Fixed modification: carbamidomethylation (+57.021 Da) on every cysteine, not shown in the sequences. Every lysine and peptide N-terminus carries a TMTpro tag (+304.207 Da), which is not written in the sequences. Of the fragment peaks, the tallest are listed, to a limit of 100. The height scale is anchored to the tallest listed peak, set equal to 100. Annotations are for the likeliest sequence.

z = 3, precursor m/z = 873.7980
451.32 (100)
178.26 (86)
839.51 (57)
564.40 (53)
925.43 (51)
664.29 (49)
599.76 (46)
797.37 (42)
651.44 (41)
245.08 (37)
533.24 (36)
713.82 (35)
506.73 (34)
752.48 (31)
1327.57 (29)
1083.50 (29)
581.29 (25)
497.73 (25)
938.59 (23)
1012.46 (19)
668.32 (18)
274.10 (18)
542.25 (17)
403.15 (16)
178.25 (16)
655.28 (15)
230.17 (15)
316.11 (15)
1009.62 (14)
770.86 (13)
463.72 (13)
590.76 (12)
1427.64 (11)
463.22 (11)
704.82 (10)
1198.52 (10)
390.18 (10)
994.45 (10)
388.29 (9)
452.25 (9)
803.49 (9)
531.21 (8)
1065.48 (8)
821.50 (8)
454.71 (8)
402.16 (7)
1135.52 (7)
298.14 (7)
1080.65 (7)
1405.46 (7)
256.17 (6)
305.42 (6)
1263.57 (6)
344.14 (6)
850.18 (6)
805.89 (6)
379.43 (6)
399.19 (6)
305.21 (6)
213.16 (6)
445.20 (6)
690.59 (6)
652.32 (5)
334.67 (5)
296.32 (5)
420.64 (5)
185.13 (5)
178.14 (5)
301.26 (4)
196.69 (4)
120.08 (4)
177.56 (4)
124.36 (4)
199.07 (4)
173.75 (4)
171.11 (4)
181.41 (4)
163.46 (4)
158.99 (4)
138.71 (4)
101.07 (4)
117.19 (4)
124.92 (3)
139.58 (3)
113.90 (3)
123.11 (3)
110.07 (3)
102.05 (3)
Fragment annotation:
451.32 y1 +K
564.40 y2 +L
651.44 y3 +S
752.48 y4 +T
839.51 y5 +S
938.59 y6 +V
1009.62 y7 +A
1080.65 y8 +A
452.25 b1 +M[+15.9949]
581.29 b2 +E
668.32 b3 +S
797.37 b4 +E
925.43 b5 +Q
1012.46 b6 +S
1083.50 b7 +A
1198.52 b8 +D
1327.57 b9 +E
821.50 y5-H2O
994.45 b6-H2O
1065.48 b7-H2O
171.11 int(AV)
185.13 int(LA)
213.16 int(VL)
245.08 int(DE)
256.17 int(LAA)
274.10 int(SAD)
316.11 int(ADE)
344.14 int(DEV)
402.16 int(QSAD)
403.15 int(SADE)
101.07 imm Q
102.05 imm E
305.21 tag ion
ID: M[+15.9949]ESEQSADEVLAAVSTSLK, 0.99
Mods: oxidation on M1 | Formula: C98[13C]14H189N23[15N]4O41S | Monoisotopic mass: 2618.3606 Da | Precursor error: +4.4 ppm | Intensity explained: 53% | Protein match: Ectonucleoside triphosphate diphosphohydrolase 1 (Entpd1, P55772) | Residues: 139-157 | Precursor neutral mass: 2618.372 Da

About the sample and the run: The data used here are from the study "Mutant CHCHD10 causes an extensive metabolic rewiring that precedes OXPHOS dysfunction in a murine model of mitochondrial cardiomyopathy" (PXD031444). Biological source: Mus musculus. Sample conditions: material: heart. Digestion enzyme: trypsin. For these measurements the instrument was Orbitrap Fusion Lumos and fragmentation was done by HCD.